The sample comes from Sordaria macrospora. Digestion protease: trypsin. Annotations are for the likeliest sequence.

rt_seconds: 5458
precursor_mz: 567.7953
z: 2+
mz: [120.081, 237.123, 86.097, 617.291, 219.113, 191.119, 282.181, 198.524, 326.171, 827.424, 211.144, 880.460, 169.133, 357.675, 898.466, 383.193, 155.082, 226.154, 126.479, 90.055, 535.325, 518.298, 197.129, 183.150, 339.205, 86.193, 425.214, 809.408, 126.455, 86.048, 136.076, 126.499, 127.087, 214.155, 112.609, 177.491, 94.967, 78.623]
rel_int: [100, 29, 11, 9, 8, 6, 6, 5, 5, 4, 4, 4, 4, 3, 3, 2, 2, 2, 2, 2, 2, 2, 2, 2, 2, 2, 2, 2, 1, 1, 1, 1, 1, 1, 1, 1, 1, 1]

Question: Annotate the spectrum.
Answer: 86.097 (immonium L/I) | 90.055 (y1) | 120.081 (immonium F) | 127.087 (a2) | 155.082 (b2) | 169.133 (int. PV-CO) | 183.150 (int. PL-CO) | 197.129 (int. PV) | 211.144 (int. PL) | 219.113 (y2-H2O) | 226.154 (a3) | 237.123 (y2) | 282.181 (int. PLA) | 326.171 (int. PVE) | 383.193 (b4) | 518.298 (y5) | 617.291 (b6) | 827.424 (b8) | 880.460 (b9-H2O) | 898.466 (b9)

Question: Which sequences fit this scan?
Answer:
1. GPVESFPLAFA (prob. 99%)

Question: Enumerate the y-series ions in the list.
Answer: y1, y2 and y5.

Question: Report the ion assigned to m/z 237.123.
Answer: The signal at m/z 237.123 is annotated y2: the last 2 residues (FA), charge 1+.

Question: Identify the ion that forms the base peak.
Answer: Ion: immonium F. m/z: 120.081. Corresponds to the immonium ion of phenylalanine.